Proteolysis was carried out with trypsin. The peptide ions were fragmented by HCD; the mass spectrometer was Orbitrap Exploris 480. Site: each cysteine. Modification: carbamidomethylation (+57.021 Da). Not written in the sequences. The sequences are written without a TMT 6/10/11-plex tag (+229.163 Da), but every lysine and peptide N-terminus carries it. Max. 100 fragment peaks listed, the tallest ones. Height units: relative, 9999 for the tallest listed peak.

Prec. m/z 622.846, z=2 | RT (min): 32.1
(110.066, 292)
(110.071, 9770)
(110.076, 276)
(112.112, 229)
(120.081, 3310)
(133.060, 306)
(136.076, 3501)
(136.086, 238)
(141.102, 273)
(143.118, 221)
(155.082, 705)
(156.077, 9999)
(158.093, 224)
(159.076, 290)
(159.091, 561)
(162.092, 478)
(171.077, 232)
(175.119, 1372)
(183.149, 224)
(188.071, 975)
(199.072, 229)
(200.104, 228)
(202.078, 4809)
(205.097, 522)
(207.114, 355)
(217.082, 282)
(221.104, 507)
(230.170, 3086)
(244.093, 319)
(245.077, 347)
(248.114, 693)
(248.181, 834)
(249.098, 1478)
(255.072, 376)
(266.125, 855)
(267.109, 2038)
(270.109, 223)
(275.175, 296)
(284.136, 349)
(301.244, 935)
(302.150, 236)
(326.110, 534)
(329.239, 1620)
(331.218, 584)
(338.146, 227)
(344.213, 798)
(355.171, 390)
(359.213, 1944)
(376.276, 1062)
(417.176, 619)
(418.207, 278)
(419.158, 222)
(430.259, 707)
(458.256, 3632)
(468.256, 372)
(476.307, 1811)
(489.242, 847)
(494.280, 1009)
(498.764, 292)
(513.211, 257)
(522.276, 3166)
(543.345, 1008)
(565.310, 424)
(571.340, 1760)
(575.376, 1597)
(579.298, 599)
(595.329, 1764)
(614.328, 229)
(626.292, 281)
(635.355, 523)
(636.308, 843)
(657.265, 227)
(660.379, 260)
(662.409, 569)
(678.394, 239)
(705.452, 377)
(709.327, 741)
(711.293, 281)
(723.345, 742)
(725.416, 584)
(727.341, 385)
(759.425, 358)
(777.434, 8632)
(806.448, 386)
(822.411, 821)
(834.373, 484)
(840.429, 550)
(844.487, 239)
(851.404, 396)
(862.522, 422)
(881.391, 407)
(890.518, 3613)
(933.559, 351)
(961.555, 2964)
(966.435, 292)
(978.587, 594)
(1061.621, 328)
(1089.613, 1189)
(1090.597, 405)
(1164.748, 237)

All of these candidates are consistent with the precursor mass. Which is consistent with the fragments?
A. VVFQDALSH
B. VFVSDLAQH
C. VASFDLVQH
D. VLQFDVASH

Option B.

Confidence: almost certain, 99%
Explained peaks: Imm-H = 110.071, Imm-F = 120.081, y1 = 156.077, internal AQ = 200.104, intact tag = 230.170, y2-H2O = 266.125, y2-NH3 = 267.109, y2 = 284.136, a1 = 301.244, b1 = 329.239, y3-NH3 = 338.146, y3 = 355.171, y4 = 468.256, b2 = 476.307, b3 = 575.376, p-NH3^2 = 614.328, b4 = 662.409, b5-H2O = 759.425, b5 = 777.434, a6 = 862.522, b6 = 890.518, a7 = 933.559, b7 = 961.555, a8 = 1061.621, b8 = 1089.613